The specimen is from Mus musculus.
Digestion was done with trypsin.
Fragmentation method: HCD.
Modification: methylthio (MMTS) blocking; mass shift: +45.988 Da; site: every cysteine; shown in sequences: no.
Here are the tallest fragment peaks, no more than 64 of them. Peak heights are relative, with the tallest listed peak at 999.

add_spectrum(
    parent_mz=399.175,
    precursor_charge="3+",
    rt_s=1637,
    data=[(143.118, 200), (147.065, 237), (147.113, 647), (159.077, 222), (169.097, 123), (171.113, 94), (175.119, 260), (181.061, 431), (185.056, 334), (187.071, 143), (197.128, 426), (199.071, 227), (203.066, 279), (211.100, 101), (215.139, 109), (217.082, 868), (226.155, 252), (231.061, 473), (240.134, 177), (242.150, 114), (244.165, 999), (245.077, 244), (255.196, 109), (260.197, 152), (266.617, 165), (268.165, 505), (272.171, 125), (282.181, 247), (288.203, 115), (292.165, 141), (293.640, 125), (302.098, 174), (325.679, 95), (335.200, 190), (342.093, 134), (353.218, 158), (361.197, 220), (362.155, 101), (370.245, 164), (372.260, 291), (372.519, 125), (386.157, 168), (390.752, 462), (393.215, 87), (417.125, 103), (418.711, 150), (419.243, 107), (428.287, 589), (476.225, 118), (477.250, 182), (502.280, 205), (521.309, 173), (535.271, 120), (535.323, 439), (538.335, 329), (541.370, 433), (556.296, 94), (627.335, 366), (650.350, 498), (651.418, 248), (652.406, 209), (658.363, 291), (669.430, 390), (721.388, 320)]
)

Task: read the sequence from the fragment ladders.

Given a precursor m/z of 399.175 and a charge of 3+, the neutral mass equals 1194.503 Da.

y series, C-terminal residue first, counted from water plus a proton (19.018):
y1 147.113: +128.095 = K
y2 244.165: +97.052 = P
y3 372.260: +128.095 = K
y4 535.323: +163.063 = Y
y5 650.350: +115.027 = D
y6 721.388: +71.038 = A
Mass difference, last y ion to MH+: 474.12 = a gap of unknown composition

Together the steps give [gap 474.12]ADYKPK, with each open stretch written as its mass.

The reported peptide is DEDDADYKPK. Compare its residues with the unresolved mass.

474.12: DEDD, 474.123 by calculation
Peptide mass: 1194.504 Da (calculated).

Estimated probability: 0.99
Marked peaks:
147.11 y1
244.17 y2
372.26 y3
535.32 y4
268.17 y4²⁺
650.35 y5
325.68 y5²⁺
721.39 y6
361.20 y6²⁺
418.71 y7²⁺
476.23 y8²⁺
245.08 b2
226.16 y2-H2O
342.09 b3-H2O
217.08 a2
302.10 internal DDA
417.13 internal DDAD